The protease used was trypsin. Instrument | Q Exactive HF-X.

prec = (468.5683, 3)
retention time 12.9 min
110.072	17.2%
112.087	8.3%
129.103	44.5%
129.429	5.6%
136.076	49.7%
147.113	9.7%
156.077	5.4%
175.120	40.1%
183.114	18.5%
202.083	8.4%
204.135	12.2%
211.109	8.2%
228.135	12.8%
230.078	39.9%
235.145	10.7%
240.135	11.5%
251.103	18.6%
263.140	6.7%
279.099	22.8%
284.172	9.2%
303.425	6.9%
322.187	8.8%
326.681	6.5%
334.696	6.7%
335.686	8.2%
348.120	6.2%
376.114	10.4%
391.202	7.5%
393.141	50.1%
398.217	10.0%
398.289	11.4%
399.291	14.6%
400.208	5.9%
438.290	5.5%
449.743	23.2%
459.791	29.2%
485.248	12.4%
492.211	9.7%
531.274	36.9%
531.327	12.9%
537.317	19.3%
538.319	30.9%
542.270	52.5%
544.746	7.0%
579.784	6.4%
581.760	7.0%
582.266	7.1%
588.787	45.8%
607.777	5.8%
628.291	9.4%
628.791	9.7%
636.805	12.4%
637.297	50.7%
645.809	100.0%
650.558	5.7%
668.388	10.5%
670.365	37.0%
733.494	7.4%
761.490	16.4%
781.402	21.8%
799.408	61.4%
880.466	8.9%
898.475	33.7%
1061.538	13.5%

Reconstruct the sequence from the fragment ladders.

The precursor ion (m/z 468.5683, charge 3+) has a neutral mass of 1402.683 Da.

Reading from the C-terminal end, the y series starts at water plus a proton (19.018):
y1 147.113: +128.095 = K
y2 204.135: +57.022 = G
y3 398.217: +194.082 = H(+57.02)
y4 485.248: +87.031 = S
y5 542.270: +57.022 = G
y6 670.365: +128.095 = K
y7 799.408: +129.043 = E
y8 898.475: +99.067 = V
y9 1061.538: +163.063 = Y
The last y ion falls 342.15 short of MH+, which corresponds to residues left unassigned

These steps get as far as <gap 342.15>YVEKGSH(cam)GK, leaving the gaps open.

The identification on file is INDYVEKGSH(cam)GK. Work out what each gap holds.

342.15 Da is IND, whose residues add up to 342.154.
The peptide's calculated mass is 1402.684 Da.

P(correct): 0.90
Explained peaks: y11²⁺ (645.809), y7 (799.408), y5 (542.270), y11-NH3²⁺ (637.297), internal NDY (393.141), immonium Y (136.076), y10²⁺ (588.787), y1-H2O (129.103), internal ND (230.078), y6 (670.365), y9²⁺ (531.274), y8 (898.475), y8²⁺ (449.743), internal DY (279.099), y7-H2O (781.402), internal DY-CO (251.103), immonium H (110.072), y9 (1061.538), b2 (228.135), y11-H2O²⁺ (636.805), y4 (485.248), y2 (204.135), internal YV-CO (235.145), y3 (398.217), internal NDYV (492.211), y1 (147.113), y8-H2O (880.466), internal ND-CO (202.083), b2-NH3 (211.109), y6²⁺ (335.686), y7-H2O²⁺ (391.202), internal YV (263.140), y6-H2O²⁺ (326.681), y10-H2O²⁺ (579.784), y7²⁺ (400.208)